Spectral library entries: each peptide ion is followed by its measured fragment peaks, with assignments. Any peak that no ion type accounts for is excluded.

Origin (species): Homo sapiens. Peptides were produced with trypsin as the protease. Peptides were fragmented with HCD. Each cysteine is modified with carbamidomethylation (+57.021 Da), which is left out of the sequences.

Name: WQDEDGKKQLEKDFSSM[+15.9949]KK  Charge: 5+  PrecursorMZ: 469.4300
    101.071 (12) = Q immonium
    102.055 (16) = E immonium
    120.080 (29) = F immonium
    129.102 (100) = y1-H2O
    130.086 (14) = y1-NH3
    147.112 (21) = y1
    159.091 (99) = W immonium
    298.117 (14) = b2-NH3
    315.144 (11) = b2
    372.188 (15) = y6 2+
    445.272 (12) = y4-CH4SO
    466.026 (36) = p-NH3 5+
    466.224 (39) = p-NH3 5+ iso1
    466.425 (29) = p-NH3 5+ iso2
    466.626 (11) = p-NH3 5+ iso3
    509.273 (17) = y4
    557.295 (12) = y14 3+
    558.276 (9) = y9 2+
    595.642 (18) = y15 3+
    596.306 (35) = y5
    678.840 (8) = y11 2+
    743.373 (12) = y6
    858.393 (12) = y7
Estimated probability: 0.99

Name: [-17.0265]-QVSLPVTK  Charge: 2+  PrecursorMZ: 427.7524
    129.102 (53) = y1-H2O
    130.086 (15) = y1-NH3
    147.113 (27) = y1
    183.113 (70) = a2
    211.107 (17) = b2
    222.645 (8) = y4 2+
    230.150 (23) = y2-H2O
    248.160 (89) = y2
    280.129 (10) = b3-H2O
    298.140 (13) = b3
    298.176 (27) = internal SLP
    347.229 (13) = y3
    444.281 (100) = y4
    557.362 (4) = y5
    644.398 (9) = y6
Estimated probability: 0.99

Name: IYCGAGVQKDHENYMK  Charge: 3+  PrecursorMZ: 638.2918
    110.071 (23) = H immonium
    129.102 (14) = y1-H2O
    130.085 (4) = y1-NH3
    133.043 (24) = C(cam) immonium
    136.075 (100) = Y immonium
    147.112 (11) = y1
    218.058 (8) = internal CG
    249.158 (99) = a2
    257.158 (5) = internal QK
    277.153 (21) = b2
    289.096 (10) = internal CGA
    324.100 (6) = internal YC
    346.115 (9) = internal CGAG
    546.242 (8) = y14 3+
    555.252 (11) = y4
    588.253 (13) = y9-NH3 2+
    588.753 (13) = y9-NH3 2+ iso1
    674.813 (10) = y11 2+
    675.317 (14) = y11 2+ iso1
    710.334 (9) = y12 2+
    710.833 (9) = y12 2+ iso1
    738.844 (60) = y13 2+
    809.848 (4) = b14-NH3 2+
    810.348 (17) = y14-NH3 2+
    818.859 (86) = y14 2+
    821.357 (15) = y6
    900.389 (31) = y15 2+
    900.894 (38) = y15 2+ iso1
    936.386 (13) = y7
    1064.465 (11) = y8
    1192.526 (4) = y9
    1193.528 (4) = y9 iso1
Estimated probability: 0.99

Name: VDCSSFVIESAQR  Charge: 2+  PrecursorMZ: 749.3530
    133.043 (37) = C(cam) immonium
    175.118 (9) = y1
    187.107 (14) = a2
    215.102 (31) = b2
    220.075 (8) = internal CS-CO
    248.069 (18) = internal CS
    276.064 (17) = internal DC
    317.090 (10) = internal CSS-H2O
    335.102 (8) = internal CSS
    347.138 (8) = a3
    374.216 (11) = y3
    375.132 (21) = b3
    461.245 (24) = y4
    482.171 (5) = internal CSSF
    531.191 (9) = b5-H2O
    590.286 (49) = y5
    678.259 (7) = b6-H2O
    703.371 (100) = y6
    802.440 (76) = y7
    949.509 (65) = y8
    1036.537 (74) = y9
    1123.568 (68) = y10
Estimated probability: 0.99